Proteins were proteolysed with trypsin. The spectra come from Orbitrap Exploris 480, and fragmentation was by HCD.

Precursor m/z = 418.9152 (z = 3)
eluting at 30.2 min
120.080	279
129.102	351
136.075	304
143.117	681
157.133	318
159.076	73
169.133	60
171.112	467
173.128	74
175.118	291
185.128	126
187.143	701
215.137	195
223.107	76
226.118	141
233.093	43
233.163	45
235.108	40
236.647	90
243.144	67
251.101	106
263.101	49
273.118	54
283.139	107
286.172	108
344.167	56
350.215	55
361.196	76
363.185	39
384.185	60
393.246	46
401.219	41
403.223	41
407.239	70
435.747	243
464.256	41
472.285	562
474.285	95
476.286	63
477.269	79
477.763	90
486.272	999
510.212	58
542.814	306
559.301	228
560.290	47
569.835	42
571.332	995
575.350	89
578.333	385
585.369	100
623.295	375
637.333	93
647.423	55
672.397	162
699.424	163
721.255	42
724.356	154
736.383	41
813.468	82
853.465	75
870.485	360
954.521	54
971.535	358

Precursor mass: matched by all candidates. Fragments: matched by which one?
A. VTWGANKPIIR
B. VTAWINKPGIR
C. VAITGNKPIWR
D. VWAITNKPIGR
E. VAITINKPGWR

Pick C, VAITGNKPIWR. Count of matched b and y ions: 2 for A, 5 for B, 16 for C, 5 for D and 9 for E.

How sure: 99%
What each peak is:
mz,ion
143.117,a(2)
157.133,int(AI-28)
159.076,int(TG)
171.112,b(2)
175.118,y(1)
185.128,int(AI)
187.143,int(IT-28)
215.137,int(IT)
243.144,int(NK)
273.118,int(TGN)
286.172,y(4)^2
344.167,y(2)-17
350.215,y(5)^2
361.196,y(2)
407.239,y(6)^2
435.747,y(7)^2
474.285,y(3)
477.269,y(8)-18^2
477.763,y(8)-17^2
486.272,y(8)^2
542.814,y(9)^2
571.332,y(4)
578.333,y(10)^2
699.424,y(5)
813.468,y(6)
853.465,y(7)-17
870.485,y(7)
971.535,y(8)